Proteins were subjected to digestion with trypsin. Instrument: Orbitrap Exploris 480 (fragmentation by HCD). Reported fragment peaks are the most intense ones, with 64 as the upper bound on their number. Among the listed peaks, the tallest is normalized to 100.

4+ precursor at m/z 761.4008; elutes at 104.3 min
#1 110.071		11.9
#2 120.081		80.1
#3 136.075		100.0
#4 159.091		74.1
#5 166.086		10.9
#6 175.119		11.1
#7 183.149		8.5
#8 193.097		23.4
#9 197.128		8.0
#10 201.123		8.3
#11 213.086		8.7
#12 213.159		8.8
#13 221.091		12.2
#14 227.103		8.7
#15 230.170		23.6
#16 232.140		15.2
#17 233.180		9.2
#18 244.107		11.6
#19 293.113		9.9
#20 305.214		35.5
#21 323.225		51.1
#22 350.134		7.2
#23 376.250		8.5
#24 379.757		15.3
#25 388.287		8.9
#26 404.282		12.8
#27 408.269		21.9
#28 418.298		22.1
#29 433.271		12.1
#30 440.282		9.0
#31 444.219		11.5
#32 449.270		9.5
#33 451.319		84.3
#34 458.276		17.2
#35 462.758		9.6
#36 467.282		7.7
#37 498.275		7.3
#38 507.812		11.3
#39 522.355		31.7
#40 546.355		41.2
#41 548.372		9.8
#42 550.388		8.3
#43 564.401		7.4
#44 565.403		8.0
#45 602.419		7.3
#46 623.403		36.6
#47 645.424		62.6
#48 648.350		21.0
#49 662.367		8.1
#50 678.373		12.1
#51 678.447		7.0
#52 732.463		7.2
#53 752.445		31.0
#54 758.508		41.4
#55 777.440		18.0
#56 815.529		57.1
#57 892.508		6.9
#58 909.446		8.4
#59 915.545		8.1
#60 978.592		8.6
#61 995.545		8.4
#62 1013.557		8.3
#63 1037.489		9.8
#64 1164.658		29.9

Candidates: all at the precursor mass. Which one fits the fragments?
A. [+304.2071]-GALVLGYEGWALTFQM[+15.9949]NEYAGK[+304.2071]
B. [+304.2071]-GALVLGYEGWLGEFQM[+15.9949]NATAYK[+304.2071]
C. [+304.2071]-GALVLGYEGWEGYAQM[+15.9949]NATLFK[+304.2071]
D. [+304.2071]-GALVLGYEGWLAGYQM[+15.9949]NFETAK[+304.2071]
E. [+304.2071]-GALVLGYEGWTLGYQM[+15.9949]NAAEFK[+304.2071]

D
The b and y ion matches total 8 for A, 8 for B, 8 for C, 12 for D and 8 for E.

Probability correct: 98%
Labelled peaks:
120.081  immonium F
136.075  immonium Y
159.091  immonium W
193.097  int GY-CO
213.159  int LV
221.091  int GY
244.107  int GW
293.113  int YE
305.214  intact tag
350.134  int GYE
433.271  b2
451.319  y1
498.275  y6-H2O++
522.355  y2
546.355  b3
623.403  y3
645.424  b4
752.445  y4
758.508  b5
815.529  b6
978.592  b7
995.545  y6-H2O
1013.557  y6
1164.658  b9